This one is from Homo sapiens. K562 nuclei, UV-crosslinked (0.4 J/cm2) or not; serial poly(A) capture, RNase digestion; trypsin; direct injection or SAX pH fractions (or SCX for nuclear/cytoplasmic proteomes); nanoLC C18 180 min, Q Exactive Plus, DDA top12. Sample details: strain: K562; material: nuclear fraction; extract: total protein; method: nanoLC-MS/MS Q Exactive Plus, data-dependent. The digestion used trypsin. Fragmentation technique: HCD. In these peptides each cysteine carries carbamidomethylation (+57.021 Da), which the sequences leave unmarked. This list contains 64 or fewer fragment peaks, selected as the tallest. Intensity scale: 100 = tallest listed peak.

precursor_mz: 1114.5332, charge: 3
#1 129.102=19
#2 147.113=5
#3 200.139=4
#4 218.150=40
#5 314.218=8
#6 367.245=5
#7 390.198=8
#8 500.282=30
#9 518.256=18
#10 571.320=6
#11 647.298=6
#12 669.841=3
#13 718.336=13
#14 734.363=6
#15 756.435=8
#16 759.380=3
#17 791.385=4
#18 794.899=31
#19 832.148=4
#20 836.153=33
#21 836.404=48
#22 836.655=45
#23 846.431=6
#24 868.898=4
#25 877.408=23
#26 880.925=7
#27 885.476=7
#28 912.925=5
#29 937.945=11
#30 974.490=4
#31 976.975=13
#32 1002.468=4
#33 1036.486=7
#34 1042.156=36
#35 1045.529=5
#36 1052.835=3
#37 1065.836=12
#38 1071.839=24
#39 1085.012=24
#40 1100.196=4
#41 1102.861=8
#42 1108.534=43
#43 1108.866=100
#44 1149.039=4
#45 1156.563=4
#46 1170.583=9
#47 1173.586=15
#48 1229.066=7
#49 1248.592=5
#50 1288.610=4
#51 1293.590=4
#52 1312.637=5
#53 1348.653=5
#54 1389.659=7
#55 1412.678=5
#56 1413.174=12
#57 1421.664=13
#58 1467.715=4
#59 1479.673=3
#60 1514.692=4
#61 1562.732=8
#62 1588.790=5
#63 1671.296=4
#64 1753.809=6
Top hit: KGKADAGKEGNNPAENGDAKTDQAQKAEGAGDAK
P(correct): 99%
Also possible: none
Protein match: Non-histone chromosomal protein HMG-17 (HMGN2, P05204); Precursor neutral mass: 3340.578 Da; Stretches of unproven order: A4-D5, G7-K8, G10-N12, P13-A14, G17-D18, G29-A30, G31-D32
Peak assignments:
mz,ion
129.10,y1-H2O
147.11,y1
200.14,y2-H2O
218.15,y2
314.22,b3
367.25,b4-H2O
390.20,y4
500.28,b5
518.26,y6
571.32,b6
647.30,y7
669.84,b14++
718.34,y8
734.36,b15++
756.44,b8
759.38,y15++
791.39,b16++
794.90,y16++
846.43,y9
868.90,b18-NH3++
877.41,b18++
880.93,y18++
885.48,b9
912.93,b19++
937.95,y19++
974.49,y10
976.98,b20++
1002.47,y20++
1045.53,y11
1052.84,y32+++
1071.84,y33+++
1085.01,b22++
1108.53,precursor-H2O+++
1108.87,precursor-NH3+++
1149.04,b23++
1156.56,y12-NH3
1170.58,b12
1173.59,y12
1229.07,y25++
1248.59,b25++
1288.61,y13
1293.59,y26++
1312.64,b26++
1389.66,y14
1412.68,b28++
1413.17,b28++ M+1
1421.66,y29++
1467.72,b15
1514.69,y31++
1562.73,b32++
1588.79,y16
1671.30,precursor++
1753.81,b18